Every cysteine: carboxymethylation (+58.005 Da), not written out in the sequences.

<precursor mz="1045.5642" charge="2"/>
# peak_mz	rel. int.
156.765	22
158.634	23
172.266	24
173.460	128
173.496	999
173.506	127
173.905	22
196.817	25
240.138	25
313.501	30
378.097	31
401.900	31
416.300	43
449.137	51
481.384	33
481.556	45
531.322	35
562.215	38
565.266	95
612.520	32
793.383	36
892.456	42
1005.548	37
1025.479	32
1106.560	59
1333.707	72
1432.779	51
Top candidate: IFSPNVVNLTLVDLP(ox)GM(ox)TK
Est. probability: 40%
Measured neutral mass: 2089.114 Da
Annotated peaks: y5 565.27; y7 793.38; y8 892.46; y9 1005.55; y10 1106.56; y12 1333.71; y13 1432.78

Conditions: The material is from Sus scrofa. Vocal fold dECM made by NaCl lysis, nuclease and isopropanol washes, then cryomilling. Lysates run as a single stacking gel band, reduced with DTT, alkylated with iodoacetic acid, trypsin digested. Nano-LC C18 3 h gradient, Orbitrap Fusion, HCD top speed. Peptides were generated by digestion with trypsin. MS/MS acquired on Orbitrap Fusion.